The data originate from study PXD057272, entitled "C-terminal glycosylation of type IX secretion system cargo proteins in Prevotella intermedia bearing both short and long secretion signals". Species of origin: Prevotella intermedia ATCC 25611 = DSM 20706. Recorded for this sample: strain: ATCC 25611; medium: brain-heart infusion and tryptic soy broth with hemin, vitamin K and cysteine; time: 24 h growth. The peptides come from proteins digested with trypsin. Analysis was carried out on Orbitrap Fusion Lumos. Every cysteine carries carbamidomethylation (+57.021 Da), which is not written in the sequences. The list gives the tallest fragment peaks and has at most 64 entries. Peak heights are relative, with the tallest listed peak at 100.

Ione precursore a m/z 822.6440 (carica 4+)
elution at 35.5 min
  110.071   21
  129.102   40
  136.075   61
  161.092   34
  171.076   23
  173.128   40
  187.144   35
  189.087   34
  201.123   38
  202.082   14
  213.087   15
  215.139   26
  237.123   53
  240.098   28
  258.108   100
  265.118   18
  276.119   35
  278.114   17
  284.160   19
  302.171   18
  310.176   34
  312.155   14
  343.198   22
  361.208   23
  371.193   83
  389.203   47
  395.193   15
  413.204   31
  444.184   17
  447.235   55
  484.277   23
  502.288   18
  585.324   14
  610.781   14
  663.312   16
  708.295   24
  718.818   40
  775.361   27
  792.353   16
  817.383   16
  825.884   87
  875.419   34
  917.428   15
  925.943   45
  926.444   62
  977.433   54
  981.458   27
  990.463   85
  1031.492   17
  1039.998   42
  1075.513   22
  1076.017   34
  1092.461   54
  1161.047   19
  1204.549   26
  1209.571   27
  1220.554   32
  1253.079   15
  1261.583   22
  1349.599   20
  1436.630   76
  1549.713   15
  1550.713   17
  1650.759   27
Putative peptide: TSSIITYNSGNAVETVTISEKDGQETDHYK (99%)
PTMs: none | Formula: C139H219N37O55 | Calculated mass: 3286.5477 Da | Error: -0.3 ppm | Share of listed intensity explained: 90% | Bond coverage: 22 of 29 | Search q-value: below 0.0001 | Precursor neutral mass: 3286.547 Da | Order taken from the database: T1-S2, T6-Y7, N8-S9, G10-N11, G23-Q24, T26-D27, Y29-K30
Peak annotations:
310.18 → y2
447.24 → y3
663.31 → y5
792.35 → y6
977.43 → y8
1092.46 → y9
1220.55 → y10
610.78 → y10(2+)
1349.60 → y11
1436.63 → y12
718.82 → y12(2+)
1549.71 → y13
775.36 → y13(2+)
1650.76 → y14
825.88 → y14(2+)
875.42 → y15(2+)
925.94 → y16(2+)
990.46 → y17(2+)
1040.00 → y18(2+)
1075.51 → y19(2+)
1161.05 → y21(2+)
1261.58 → y23(2+)
189.09 → b2
276.12 → b3
389.20 → b4
502.29 → b5
1209.57 → b12
129.10 → y1-H2O
917.43 → y16-NH3(2+)
981.46 → y17-H2O(2+)
1031.49 → y18-NH3(2+)
1253.08 → y23-NH3(2+)
171.08 → b2-H2O
258.11 → b3-H2O
371.19 → b4-H2O
484.28 → b5-H2O
585.32 → b6-H2O
161.09 → a2
361.21 → a4
173.13 → SI-CO internal
187.14 → IT-CO internal
201.12 → SI internal
202.08 → NS internal
215.14 → IT internal
237.12 → TY-CO internal
265.12 → TY internal
278.11 → YN internal
284.16 → TVT-H2O internal
302.17 → TVT internal
110.07 → immonium H
136.08 → immonium Y
926.44 → y16(2+) isotope
1076.02 → y19(2+) isotope
1550.71 → y13 isotope